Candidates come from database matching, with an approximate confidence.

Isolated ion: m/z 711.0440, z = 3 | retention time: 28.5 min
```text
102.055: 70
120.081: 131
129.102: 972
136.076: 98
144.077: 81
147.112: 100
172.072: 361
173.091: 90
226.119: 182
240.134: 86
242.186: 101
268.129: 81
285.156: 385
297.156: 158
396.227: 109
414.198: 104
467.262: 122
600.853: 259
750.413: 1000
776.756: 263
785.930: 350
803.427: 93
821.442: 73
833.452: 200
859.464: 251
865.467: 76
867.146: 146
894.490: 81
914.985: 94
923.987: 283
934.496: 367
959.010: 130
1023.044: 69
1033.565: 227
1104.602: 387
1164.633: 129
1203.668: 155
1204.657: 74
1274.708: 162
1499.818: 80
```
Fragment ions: 147.11 = y1 +K | 833.45 = y8 | 934.50 = y9 +T | 1033.57 = y10 +V | 1104.60 = y11 +A | 1203.67 = y12 +V | 1274.71 = y13 +A | 1499.82 = y15 +PQ | 750.41 = y15^2+ | 785.93 = y16^2+ +A | 859.46 = y17^2+ +F | 923.99 = y18^2+ +E | 172.07 = b2 +NG | 285.16 = b3 +L | 414.20 = b4 +E | 129.10 = y1-H2O | 914.99 = y18-H2O^2+ | 268.13 = b3-NH3 | 144.08 = a2 | 226.12 = internal-PQ | 297.16 = internal-APQ | 396.23 = internal-PQAV | 467.26 = internal-PQAVA | 102.06 = immonium E | 120.08 = immonium F
Leading candidate: NGLEFAPQAVAVTGTGSRLDK
Match probability: 0.99
Modified residues: none
Elemental formula: C92H151N27O31
Monoisotopic mass: 2130.1069 Da
Share of listed intensity explained: 78%
Bonds covered: 12 of 20
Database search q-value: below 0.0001
Organism: Akkermansia muciniphila
Residues the ladder does not order: N1-G2, P7-Q8, G14-D20

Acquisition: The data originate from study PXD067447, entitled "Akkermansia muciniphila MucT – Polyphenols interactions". Taxonomy: Akkermansia muciniphila ATCC BAA-835. Experimental condition: strain: MucT (ATCC BAA-835); material: cells; medium: basal medium; treatment: vehicle control; time: 21 h. The proteins had been digested by trypsin. Mass spectrometer Orbitrap Exploris 480, fragmentation HCD.